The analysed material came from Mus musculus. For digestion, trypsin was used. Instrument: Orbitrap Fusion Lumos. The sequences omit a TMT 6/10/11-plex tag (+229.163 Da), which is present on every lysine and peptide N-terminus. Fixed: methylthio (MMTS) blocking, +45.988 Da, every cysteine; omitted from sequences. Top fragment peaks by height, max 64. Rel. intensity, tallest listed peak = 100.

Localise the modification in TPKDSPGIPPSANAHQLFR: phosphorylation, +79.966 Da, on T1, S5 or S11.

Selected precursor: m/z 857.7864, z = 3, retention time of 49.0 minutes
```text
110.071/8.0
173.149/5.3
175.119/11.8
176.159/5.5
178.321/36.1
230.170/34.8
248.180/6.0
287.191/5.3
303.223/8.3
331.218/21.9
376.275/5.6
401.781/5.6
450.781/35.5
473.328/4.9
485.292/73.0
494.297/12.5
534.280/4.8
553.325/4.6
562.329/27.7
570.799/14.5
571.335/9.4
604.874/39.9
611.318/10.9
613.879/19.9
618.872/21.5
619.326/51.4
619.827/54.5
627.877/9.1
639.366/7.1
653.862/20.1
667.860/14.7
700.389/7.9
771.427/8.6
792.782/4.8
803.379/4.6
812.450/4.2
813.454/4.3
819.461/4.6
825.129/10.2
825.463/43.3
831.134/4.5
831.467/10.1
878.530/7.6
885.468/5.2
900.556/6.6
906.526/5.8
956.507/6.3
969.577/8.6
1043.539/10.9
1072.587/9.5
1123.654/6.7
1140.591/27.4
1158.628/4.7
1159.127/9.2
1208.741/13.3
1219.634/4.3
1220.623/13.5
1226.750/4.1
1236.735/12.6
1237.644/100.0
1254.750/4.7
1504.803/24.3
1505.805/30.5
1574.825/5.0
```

Site assignment: S5 (TPKDS(ph)PGIPPSANAHQLFR). Ion evidence (b1 at 331.218, b4^2+ at 450.781 and b4 at 900.556) fits S5, not T1. The ion evidence from y11^2+ at 619.326, y10 at 1140.591 and y11 at 1237.644 matches a modified S5 and not a modification on S11.

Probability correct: 99%
Assigned peaks: [(110.071, "immonium H"), (175.119, "y1"), (230.170, "tag ion"), (303.223, "a1"), (331.218, "b1"), (450.781, "b4^2+"), (485.292, "b5-H3PO4^2+"), (534.280, "b5^2+"), (562.329, "b7-H3PO4^2+"), (570.799, "y10^2+"), (611.318, "b7^2+"), (618.872, "b8-H3PO4^2+"), (619.326, "y11^2+"), (619.827, "y11^2+ isotope"), (667.860, "b8^2+"), (700.389, "y5"), (771.427, "y6"), (825.129, "parent-H3PO4^3+"), (885.468, "y7"), (900.556, "b4"), (956.507, "y8"), (969.577, "b5-H3PO4"), (1043.539, "y9"), (1123.654, "b7-H3PO4"), (1140.591, "y10"), (1219.634, "y11-H2O"), (1220.623, "y11-NH3"), (1236.735, "b8-H3PO4"), (1237.644, "y11"), (1504.803, "y14"), (1505.805, "y14 isotope")]